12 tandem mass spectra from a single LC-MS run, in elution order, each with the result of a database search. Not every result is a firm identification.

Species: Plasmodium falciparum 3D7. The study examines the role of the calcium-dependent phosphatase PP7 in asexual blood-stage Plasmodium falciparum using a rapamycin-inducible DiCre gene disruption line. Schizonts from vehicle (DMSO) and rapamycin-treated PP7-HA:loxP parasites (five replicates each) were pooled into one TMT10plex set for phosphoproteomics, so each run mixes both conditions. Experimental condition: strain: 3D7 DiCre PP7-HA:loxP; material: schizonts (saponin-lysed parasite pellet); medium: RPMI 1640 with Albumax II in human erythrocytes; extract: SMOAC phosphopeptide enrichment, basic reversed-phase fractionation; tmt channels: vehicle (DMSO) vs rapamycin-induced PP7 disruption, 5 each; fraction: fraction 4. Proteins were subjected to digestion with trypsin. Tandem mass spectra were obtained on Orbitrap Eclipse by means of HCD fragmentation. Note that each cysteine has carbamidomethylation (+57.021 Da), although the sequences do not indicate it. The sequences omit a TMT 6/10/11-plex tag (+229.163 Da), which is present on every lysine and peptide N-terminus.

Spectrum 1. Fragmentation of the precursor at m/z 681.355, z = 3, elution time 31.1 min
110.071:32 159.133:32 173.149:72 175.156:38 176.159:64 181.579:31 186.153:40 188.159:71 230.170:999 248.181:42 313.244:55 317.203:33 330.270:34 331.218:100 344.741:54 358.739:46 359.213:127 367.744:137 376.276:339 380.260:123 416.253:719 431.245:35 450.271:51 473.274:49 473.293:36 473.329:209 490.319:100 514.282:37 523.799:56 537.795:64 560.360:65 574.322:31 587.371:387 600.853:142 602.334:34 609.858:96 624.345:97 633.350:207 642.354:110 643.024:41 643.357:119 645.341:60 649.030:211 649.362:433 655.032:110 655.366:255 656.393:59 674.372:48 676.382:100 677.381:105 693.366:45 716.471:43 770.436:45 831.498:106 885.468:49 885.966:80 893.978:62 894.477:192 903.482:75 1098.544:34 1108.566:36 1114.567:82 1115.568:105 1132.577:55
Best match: EKNNETNS[Phospho]PNK (moderate)
Assignments:
230.170	intact tag
587.371	y3
376.276	y1
359.213	b1
1115.568	y8-H3PO4 isotope
331.218	a1
490.319	y2
1114.567	y8-H3PO4
656.393	y4-H3PO4
358.739	b2++
770.436	y5-H3PO4
716.471	b2
473.293	y2-NH3

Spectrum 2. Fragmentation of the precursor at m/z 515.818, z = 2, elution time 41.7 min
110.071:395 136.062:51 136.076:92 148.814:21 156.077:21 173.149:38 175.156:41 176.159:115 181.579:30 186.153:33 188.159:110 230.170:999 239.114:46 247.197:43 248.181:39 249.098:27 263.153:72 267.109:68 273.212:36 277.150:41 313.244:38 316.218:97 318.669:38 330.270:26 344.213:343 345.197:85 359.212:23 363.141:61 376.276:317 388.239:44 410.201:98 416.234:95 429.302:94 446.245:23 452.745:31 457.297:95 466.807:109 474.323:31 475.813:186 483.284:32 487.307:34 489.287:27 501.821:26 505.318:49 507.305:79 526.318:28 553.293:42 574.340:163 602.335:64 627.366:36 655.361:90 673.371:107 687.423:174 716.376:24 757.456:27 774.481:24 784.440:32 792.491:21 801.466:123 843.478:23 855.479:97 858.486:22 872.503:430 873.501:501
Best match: unidentified

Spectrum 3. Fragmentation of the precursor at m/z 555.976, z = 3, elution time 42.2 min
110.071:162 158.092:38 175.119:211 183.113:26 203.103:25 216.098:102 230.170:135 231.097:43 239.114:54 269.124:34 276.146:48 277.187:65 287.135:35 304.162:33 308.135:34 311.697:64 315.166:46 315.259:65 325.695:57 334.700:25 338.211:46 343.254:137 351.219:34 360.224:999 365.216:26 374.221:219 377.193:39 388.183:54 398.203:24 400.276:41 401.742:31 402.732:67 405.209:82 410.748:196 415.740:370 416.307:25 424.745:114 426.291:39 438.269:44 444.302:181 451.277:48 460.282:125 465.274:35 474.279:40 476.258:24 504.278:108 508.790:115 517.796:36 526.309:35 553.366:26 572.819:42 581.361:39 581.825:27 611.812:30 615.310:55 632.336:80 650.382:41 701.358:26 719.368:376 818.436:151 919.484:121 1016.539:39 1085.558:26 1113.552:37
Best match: unassigned

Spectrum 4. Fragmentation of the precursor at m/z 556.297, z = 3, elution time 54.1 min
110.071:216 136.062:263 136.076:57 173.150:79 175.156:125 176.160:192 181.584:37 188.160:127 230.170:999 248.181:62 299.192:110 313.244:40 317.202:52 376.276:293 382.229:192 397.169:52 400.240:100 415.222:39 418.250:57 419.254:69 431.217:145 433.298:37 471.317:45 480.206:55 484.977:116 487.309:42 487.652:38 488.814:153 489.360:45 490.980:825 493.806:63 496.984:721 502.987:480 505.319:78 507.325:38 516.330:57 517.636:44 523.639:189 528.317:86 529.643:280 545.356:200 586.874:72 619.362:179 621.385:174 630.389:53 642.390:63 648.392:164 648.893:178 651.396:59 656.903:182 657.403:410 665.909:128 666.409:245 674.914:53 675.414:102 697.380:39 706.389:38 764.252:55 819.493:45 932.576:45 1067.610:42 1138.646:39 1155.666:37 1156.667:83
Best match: S[Phospho]T[Phospho]LKNEK (strong)
Formula: C58[13C]12H124N13[15N]3O25P2; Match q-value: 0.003; Species: Plasmodium falciparum
Assignments:
230.170	intact tag
376.276	y1
545.356	y5++
523.639	precursor-H3PO4+++
619.362	y3
488.814	y4++
505.319	y2
586.874	y6-H3PO4++
480.206	b2-H3PO4
397.169	b1
487.309	y2-H2O

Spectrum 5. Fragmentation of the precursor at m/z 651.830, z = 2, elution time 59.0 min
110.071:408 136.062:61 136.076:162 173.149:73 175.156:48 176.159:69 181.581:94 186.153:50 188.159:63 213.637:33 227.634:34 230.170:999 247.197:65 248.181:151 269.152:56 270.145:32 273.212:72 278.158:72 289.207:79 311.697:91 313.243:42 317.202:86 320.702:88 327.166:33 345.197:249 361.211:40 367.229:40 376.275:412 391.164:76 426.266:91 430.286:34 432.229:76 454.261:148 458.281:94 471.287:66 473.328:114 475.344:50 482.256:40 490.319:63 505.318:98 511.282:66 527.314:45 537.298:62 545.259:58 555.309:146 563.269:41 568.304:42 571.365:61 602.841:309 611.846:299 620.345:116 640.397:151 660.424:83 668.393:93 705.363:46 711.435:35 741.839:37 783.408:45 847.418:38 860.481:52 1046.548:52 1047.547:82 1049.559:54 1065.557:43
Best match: MS[Phospho]DGINK (moderate)
Assignments:
230.170	intact tag
376.275	y1
602.841	precursor-H3PO4++
660.424	y4
490.319	y2
545.259	b3-H3PO4
361.211	b1

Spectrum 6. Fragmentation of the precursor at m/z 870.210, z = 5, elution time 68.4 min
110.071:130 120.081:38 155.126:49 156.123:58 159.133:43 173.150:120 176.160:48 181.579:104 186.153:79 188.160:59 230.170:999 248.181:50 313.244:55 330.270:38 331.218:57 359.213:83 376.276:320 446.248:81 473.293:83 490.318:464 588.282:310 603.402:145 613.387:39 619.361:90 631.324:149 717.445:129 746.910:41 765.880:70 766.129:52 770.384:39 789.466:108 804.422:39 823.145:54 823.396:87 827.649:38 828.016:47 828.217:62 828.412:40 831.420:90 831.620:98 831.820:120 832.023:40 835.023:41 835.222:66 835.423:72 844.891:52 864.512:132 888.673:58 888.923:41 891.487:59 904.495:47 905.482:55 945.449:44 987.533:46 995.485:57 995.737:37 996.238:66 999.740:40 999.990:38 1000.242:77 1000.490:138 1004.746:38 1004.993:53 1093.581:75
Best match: not identified

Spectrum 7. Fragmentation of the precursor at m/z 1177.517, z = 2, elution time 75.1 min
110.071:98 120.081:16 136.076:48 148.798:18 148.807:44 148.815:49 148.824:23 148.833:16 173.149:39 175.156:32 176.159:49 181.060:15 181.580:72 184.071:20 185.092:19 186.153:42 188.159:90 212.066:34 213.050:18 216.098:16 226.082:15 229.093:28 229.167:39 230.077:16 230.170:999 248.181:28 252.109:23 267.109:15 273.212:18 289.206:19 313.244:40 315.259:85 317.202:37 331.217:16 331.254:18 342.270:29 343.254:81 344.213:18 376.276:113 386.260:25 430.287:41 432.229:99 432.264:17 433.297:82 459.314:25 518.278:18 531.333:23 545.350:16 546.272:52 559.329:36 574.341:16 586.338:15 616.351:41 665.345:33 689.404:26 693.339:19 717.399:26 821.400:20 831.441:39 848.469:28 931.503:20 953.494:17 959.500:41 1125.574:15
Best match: SDNFQS[Phospho]FNEAENNDGK (moderate)
Assignments:
230.170	intact tag
376.276	y1
432.229	b2
433.297	y2
546.272	b3
317.202	b1
665.345	a4
821.400	b5
693.339	b4
289.206	a1
518.278	a3
120.081	Imm-F

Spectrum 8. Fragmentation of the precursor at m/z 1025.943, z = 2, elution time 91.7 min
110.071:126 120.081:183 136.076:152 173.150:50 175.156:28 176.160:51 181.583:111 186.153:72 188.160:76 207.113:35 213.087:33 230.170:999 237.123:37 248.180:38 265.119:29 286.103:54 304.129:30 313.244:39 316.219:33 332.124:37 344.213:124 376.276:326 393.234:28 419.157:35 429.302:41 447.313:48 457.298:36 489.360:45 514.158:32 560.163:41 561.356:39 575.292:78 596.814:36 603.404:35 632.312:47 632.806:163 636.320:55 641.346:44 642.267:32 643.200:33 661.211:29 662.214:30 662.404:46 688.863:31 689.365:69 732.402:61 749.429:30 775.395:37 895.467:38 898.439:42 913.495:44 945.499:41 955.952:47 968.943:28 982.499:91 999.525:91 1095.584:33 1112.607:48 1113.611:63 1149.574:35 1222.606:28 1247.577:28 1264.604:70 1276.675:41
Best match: unknown

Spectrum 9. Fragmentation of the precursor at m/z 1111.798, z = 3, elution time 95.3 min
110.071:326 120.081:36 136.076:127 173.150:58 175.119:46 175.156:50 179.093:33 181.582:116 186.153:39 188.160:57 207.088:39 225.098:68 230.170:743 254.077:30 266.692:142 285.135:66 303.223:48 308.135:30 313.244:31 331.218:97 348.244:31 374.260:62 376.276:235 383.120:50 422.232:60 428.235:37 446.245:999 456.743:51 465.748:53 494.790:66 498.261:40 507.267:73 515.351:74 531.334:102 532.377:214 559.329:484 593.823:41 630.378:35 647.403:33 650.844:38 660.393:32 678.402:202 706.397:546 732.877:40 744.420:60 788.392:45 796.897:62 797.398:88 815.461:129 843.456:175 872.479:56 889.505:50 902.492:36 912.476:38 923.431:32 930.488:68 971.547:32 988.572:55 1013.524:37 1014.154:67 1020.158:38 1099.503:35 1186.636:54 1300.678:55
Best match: not identified

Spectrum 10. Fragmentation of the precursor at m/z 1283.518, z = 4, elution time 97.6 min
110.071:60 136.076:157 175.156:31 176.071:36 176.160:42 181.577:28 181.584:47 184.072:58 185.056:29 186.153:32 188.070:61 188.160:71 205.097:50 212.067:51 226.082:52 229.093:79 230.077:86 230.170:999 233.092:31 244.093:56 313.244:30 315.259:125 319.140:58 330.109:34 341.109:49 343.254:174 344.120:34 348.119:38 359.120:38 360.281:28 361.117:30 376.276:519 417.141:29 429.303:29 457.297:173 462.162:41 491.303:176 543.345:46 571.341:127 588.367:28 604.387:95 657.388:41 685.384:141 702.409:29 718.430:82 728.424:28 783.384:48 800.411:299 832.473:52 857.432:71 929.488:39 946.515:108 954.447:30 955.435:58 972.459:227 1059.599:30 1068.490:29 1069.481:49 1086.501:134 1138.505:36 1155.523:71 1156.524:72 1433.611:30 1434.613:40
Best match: unassigned

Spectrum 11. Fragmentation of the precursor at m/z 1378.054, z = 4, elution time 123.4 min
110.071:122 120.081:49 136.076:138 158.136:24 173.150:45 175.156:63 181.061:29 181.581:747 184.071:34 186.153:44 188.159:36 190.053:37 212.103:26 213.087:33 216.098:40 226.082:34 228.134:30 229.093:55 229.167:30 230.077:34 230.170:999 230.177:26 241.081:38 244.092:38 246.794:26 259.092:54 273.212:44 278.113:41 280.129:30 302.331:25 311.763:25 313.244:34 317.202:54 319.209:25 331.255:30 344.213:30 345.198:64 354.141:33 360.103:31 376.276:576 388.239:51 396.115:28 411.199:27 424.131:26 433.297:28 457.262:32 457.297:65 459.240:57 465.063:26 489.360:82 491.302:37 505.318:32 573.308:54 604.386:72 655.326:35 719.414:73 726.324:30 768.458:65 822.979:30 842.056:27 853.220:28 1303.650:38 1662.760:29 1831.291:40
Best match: none found

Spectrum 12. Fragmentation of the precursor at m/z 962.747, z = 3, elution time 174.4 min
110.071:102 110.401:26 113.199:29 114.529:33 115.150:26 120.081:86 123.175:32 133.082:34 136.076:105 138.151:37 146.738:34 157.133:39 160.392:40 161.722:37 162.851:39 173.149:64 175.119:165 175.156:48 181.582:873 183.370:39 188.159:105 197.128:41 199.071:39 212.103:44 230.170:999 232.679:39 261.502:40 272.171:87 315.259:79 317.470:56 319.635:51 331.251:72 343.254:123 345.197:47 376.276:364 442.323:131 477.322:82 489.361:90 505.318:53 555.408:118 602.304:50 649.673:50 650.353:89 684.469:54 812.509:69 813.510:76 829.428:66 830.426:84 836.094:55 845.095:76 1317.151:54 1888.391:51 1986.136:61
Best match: no reliable match